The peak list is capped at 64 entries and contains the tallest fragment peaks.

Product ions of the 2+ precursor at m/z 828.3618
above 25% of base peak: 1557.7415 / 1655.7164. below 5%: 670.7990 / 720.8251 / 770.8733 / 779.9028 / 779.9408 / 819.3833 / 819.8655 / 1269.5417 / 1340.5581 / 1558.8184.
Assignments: 1269.54 y11, 1340.56 y12 +A, 670.80 y12++, 1655.72 prec
Assignment: SEVAAGGGS[+79.9663]WDDRLR [weak]
Observed mass: 1654.709 Da

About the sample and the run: The sample originates from Homo sapiens. Sample conditions: strain: HEK293T; material: cell lysate; extract: TiO2 phosphopeptide enrichment. Digestion enzyme: trypsin.